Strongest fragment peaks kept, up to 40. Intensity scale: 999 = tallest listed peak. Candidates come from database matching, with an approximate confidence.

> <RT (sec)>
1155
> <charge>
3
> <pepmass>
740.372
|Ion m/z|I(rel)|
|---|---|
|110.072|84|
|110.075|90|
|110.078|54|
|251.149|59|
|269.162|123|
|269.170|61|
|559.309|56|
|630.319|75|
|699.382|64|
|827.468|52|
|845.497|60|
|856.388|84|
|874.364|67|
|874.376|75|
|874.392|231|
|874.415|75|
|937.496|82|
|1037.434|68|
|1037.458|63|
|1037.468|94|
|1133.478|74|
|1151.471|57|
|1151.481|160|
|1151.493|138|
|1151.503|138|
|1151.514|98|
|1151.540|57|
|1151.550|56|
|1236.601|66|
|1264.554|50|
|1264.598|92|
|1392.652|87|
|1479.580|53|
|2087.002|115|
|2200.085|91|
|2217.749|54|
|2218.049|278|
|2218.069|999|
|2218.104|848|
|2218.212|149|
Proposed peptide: EDGRTLSDYNIQKESTLHL [0.90]
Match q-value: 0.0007
Stretches of unproven order: E1-D8, K13-L17, H18-L19
Assignments:
| m/z | ion |
|---|---|
| 110.072 | imm. H |
| 251.149 | y2-H2O |
| 269.162 | y2 |
| 827.468 | y7 |
| 856.388 | b8-H2O |
| 874.392 | b8 |
| 1037.458 | b9 |
| 1133.478 | b10-H2O |
| 1151.493 | b10 |
| 1264.598 | b11 |
| 1392.652 | b12 |

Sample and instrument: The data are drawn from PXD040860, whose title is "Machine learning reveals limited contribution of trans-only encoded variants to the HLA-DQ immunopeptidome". Sample source (organism): Homo sapiens. The sample: run type: fraction series; strain: IHW09084; material: HLA-homozygous B lymphoblastoid cells; medium: RPMI with 15% fetal bovine serum and sodium pyruvate; extract: HLA-DQ-bound peptides (SPVL3 antibody affinity eluate); fraction: RP-HPLC fraction 21. Undigested sample; no protease applied. Mass spectrometer used: TripleTOF 5600.